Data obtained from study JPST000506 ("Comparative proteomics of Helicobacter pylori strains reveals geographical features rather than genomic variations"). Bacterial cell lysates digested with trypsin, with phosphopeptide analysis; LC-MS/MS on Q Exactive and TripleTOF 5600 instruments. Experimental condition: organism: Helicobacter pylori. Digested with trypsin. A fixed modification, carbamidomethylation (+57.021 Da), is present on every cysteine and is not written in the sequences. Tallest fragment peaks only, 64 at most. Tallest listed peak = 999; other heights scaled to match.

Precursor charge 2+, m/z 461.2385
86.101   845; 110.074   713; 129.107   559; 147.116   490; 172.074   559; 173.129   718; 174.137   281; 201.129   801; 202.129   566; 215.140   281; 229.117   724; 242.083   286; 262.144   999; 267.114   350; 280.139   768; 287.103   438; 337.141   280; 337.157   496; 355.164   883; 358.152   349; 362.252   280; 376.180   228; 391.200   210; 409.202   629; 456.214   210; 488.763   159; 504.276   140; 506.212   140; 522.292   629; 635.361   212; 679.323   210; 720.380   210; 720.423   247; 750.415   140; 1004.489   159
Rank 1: GNDILFDK
Confidence: high, 99%
Close rivals: none close
PTMs: none | Formula: C41H64N10O14 | Error: +2.3 ppm | Intensity explained: 19% | Species: Helicobacter pylori | Measured neutral mass: 920.462 Da
Peak labels: [(147.12, "y1"), (172.07, "b2"), (262.14, "y2"), (287.10, "b3"), (391.20, "y3-H2O"), (750.42, "y6")]